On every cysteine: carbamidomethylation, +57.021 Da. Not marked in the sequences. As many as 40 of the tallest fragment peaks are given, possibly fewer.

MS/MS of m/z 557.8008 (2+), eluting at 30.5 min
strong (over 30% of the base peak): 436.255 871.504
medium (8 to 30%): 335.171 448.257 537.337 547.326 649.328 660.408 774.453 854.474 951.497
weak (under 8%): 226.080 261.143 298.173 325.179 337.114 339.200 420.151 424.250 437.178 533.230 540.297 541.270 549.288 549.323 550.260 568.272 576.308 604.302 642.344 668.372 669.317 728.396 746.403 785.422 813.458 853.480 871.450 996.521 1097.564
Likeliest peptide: ENPNLVLMGK
Confidence: 99%
PTMs: none; Molecular formula: C48H83N13O15S; Monoisotopic mass: 1113.5852 Da; Error: +1.6 ppm; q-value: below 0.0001; Taxon: Caulobacter vibrioides; Observed mass: 1113.587 Da; Termini: one end was not made by the enzyme; Order not shown by the fragments: E1-N2, M8-K10
Annotation:
871.504: y8
436.255: y8++
547.326: y5
660.408: y6
774.453: y7
448.257: y4
335.171: y3
854.474: y8-NH3
649.328: b6-H2O
537.337: PNLVL internal
550.260: b5-H2O
437.178: b4-H2O
226.080: b2-H2O
549.288: precursor-NH3++
568.272: b5

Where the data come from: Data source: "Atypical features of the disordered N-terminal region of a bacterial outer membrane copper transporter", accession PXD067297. The analysed material came from Caulobacter vibrioides NA1000. Recorded for this sample: strain: NA1000; medium: PYE. The protease here was trypsin. Acquired on timsTOF Pro.